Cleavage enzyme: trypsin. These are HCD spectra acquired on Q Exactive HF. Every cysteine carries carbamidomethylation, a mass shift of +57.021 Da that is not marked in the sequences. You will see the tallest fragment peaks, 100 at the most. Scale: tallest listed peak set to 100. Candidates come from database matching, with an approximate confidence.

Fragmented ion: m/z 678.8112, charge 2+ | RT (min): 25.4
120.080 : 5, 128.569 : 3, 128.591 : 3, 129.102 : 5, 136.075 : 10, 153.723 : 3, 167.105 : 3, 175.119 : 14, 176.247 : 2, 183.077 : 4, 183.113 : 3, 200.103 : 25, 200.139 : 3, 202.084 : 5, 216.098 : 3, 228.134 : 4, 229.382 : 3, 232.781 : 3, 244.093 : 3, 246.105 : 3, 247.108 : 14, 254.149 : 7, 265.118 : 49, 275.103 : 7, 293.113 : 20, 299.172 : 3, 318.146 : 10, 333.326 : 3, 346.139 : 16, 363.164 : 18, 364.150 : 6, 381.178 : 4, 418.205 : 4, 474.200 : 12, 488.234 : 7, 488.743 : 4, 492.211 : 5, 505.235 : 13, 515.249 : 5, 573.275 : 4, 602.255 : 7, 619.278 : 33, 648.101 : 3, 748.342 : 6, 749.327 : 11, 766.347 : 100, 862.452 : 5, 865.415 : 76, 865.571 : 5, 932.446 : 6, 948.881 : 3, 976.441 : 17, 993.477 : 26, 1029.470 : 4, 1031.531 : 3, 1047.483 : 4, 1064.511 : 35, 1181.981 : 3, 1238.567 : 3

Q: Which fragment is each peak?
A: 766.347: y6 | 865.415: y7 | 265.118: a2 | 1064.511: y9 | 619.278: y5 | 993.477: y8 | 200.103: internal AQ | 293.113: b2 | 363.164: internal YAQ | 976.441: y8-NH3 | 346.139: b3-H2O | 175.119: y1 | 505.235: y4 | 474.200: b4-H2O | 749.327: y6-NH3 | 136.075: imm. Y | 275.103: b2-H2O | 602.255: y5-NH3 | 488.234: y8-H2O++ | 364.150: b3 | 748.342: y6-H2O | 202.084: internal NS | 492.211: b4 | 120.080: imm. F | 228.134: internal QV | 418.205: y3 | 1047.483: y9-NH3 | 200.139: internal QV-CO | 244.093: internal NE | 299.172: internal AQV | 216.098: internal NE-CO

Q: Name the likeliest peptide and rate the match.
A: EYAQVFNSNER, probability 0.99

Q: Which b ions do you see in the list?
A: b2, b3 and b4.

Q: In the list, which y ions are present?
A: y1, y3, y4, y5, y6, y7, y8 and y9.

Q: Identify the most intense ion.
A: The ion y6 accounts for m/z 766.347: the last 6 residues (FNSNER), charge 1+.